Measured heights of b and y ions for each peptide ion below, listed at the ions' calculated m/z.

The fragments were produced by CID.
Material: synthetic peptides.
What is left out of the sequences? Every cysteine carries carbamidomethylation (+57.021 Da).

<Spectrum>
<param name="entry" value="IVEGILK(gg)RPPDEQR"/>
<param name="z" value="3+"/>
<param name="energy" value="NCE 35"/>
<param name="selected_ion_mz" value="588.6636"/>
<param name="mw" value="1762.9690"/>
<mz>213.160 303.178 342.202 371.180 399.224 432.220 449.230 512.308 560.846 570.299 625.392 626.841 644.300 666.885 683.383 711.894 731.407 741.353 776.416 825.950 867.530</mz>
<y>9 4 3 2 3 4 11 33 6 16 3 21 1 1 10 25 4 5 100 14 3</y>
<ann>"b2" "y2" "b3" "y6++" "b4" "y3" "y7++" "b5" "b9++" "y8++" "b6" "y9++" "y5" "b11++" "y10++" "y11++" "b12++" "y6" "y12++" "y13++" "b7"</ann>
</Spectrum>

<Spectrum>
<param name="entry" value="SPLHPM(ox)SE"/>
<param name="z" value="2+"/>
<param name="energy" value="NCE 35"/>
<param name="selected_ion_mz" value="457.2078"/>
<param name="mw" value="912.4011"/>
<mz>148.060 185.092 235.092 298.176 340.165 365.165 382.128 383.681 413.692 435.235 479.181 532.288 616.240 679.323 729.324 766.355 826.376</mz>
<y>14 11 38 7 5 4 7 21 43 100 92 2 16 58 26 33 3</y>
<ann>"y1" "b2" "y2" "b3" "b6++" "y6++" "y3" "b7++" "y7++" "b4" "y4" "b5" "y5" "b6" "y6" "b7" "y7"</ann>
</Spectrum>

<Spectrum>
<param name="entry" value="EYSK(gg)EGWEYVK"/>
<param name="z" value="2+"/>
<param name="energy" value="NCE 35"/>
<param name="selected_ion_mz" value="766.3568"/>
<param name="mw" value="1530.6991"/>
<mz>246.181 293.113 376.167 391.198 404.677 409.245 455.719 538.287 562.238 576.788 620.304 622.283 643.770 693.304 701.836 724.366 751.326 781.388 808.347 910.430 994.427 1123.469 1152.568 1239.600 1286.532 1385.601</mz>
<y>7 8 9 14 1 31 2 32 4 22 100 4 8 7 38 38 31 73 5 72 12 10 10 11 6 16</y>
<ann>"y2" "b2" "b5++" "y6++" "b6++" "y3" "y7++" "y4" "b8++" "y8++" "y9++" "b4" "b9++" "b10++" "y10++" "y5" "b5" "y6" "b6" "y7" "b7" "b8" "y8" "y9" "b9" "b10"</ann>
</Spectrum>